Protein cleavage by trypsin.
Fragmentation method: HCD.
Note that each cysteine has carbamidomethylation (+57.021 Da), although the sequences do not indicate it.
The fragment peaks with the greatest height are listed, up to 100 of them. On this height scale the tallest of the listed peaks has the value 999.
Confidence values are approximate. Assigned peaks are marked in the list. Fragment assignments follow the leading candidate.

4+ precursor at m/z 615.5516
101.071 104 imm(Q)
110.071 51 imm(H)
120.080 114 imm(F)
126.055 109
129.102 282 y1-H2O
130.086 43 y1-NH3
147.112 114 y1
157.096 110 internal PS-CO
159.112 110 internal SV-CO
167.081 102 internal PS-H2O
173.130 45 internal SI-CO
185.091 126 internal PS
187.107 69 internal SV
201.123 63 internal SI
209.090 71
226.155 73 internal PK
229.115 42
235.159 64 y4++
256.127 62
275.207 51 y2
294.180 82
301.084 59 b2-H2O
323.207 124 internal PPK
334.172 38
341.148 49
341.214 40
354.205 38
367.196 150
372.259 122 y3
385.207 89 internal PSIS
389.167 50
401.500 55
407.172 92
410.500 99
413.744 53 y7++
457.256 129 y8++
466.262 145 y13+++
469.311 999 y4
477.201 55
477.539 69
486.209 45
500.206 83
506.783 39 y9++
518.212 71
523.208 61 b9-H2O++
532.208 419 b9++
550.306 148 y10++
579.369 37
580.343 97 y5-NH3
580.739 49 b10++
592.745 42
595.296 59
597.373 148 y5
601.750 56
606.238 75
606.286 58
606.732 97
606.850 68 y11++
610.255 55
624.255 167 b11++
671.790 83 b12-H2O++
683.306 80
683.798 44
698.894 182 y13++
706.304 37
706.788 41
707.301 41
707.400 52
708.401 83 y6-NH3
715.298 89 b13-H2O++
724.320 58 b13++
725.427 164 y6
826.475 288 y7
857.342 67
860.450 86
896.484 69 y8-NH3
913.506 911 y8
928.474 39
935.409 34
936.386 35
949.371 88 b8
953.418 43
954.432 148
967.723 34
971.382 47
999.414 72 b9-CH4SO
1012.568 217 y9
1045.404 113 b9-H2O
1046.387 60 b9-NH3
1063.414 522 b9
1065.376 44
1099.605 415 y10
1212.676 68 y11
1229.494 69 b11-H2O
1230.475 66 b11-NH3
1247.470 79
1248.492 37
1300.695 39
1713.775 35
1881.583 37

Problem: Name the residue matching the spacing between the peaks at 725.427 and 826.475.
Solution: Between the peaks lies a gap of 101.048, matching threonine (T), for which the residue mass is 101.048.

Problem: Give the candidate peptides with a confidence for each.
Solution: (ac)-M(ox)ETTHSFGNPSISVSTQQPPKK (99%)

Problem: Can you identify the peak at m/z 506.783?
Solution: Identity of m/z 506.783: y9++ - the last 9 residues (VSTQQPPKK), charge 2+.